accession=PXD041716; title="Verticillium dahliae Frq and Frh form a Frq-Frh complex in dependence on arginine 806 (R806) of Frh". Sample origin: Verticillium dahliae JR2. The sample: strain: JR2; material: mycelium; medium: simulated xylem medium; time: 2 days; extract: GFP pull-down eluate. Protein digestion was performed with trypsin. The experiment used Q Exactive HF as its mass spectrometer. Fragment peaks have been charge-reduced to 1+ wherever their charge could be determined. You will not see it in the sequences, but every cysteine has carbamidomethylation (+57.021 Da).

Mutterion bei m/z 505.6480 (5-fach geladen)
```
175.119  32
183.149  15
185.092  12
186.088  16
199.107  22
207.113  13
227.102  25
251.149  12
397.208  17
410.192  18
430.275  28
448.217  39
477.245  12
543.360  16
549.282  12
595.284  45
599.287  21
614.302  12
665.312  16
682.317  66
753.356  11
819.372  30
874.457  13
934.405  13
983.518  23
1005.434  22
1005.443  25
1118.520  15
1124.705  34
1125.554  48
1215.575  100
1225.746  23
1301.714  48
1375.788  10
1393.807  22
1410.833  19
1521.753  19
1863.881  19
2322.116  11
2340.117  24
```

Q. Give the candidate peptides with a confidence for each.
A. [+42.0106]-AAPEIHHLFHNPIADHSFSADR
Probability: 99%

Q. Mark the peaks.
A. 175.119 y1, 185.092 b2, 199.107 internal PE-CO, 227.102 internal PE, 251.149 internal IH, 397.208 internal PIAD, 410.192 y7²⁺, 448.217 y4, 477.245 internal PEIH, 595.284 y5, 599.287 y11-H2O²⁺, 614.302 internal PEIHH, 665.312 y12²⁺, 682.317 y6, 819.372 y7, 934.405 y8, 1005.434 y9, 1118.520 y10, 1215.575 y11, 1863.881 y16, 2322.116 y20-H2O, 2340.117 y20

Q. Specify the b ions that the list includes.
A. b2.